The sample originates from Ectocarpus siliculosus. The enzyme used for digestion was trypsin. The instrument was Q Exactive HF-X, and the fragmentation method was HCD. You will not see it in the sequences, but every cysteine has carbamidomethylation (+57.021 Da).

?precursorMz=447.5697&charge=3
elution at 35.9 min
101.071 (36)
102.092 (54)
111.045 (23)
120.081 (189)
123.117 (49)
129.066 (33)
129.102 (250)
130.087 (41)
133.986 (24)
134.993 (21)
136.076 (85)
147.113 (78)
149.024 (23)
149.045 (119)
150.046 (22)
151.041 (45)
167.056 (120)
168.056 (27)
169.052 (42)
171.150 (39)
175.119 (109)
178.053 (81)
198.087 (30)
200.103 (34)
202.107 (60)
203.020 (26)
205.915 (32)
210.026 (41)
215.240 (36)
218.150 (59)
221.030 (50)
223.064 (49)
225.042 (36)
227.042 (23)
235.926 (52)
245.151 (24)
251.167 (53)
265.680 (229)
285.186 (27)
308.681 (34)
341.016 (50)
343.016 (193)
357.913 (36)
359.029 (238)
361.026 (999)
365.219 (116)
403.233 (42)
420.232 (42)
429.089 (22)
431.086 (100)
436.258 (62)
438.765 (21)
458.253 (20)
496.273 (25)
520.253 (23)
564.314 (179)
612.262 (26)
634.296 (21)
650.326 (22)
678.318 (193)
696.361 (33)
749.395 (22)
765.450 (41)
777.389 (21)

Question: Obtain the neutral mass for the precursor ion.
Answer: The m/z less the proton mass (1.00728), all multiplied by 3, is 1339.687 Da.

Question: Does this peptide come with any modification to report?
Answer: No, there is none to report.

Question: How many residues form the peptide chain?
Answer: It contains 13 residues.

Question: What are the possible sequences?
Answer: FRSETGVGAAFAK
Confidence: 99%
Alternative assignments: none close

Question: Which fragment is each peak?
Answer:
y1 147.113
y2 218.150
y3 365.219
y4 436.258
y6 564.314
b4 520.253
b6 678.318
b7 777.389
y1-H2O 129.102
y1-NH3 130.087
a6 650.326
a7 749.395
F immonium 120.081